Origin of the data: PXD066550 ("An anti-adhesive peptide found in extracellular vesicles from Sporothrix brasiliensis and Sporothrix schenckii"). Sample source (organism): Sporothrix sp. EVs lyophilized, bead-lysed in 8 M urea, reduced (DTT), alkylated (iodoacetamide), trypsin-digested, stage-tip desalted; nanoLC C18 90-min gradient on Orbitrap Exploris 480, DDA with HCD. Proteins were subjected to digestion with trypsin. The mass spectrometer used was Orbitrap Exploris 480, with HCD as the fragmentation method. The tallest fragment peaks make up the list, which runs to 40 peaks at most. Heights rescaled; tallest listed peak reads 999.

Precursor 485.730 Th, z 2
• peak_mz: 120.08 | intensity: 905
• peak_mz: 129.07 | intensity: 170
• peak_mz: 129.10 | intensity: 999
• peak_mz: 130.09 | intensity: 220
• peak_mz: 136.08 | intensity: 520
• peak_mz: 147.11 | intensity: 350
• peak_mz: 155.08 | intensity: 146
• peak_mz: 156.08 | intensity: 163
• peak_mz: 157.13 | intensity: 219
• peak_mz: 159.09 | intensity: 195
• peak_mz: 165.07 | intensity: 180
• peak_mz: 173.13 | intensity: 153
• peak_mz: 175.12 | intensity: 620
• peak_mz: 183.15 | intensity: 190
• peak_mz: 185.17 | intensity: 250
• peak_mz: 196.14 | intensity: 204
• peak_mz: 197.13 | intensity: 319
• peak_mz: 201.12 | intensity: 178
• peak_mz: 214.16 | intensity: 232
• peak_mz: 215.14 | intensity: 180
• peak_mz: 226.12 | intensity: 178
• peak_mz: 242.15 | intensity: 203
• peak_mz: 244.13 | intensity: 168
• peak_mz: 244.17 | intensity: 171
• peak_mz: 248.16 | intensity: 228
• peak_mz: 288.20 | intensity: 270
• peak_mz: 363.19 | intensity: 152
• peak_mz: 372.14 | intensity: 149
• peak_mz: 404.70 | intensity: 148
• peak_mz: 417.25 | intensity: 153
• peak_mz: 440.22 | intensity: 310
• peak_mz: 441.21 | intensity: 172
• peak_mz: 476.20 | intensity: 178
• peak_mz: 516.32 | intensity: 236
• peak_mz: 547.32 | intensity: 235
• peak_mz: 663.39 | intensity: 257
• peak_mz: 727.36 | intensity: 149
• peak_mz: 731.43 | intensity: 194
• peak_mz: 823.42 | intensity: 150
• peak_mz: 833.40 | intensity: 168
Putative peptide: M[Oxidation]C[Carbamidomethyl]FVELR (0.99)
PTMs: oxidation on M1 and carbamidomethylation on C2
Molecular formula: C41H67N11O12S2
Share of listed intensity explained: 25%
Bond coverage: 6 of 6
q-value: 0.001
Order not shown by the fragments: none
Assignments:
120.08  imm F
175.12  y(1)
288.20  y(2)
417.25  y(3)
516.32  y(4)
663.39  y(5)
823.42  y(6)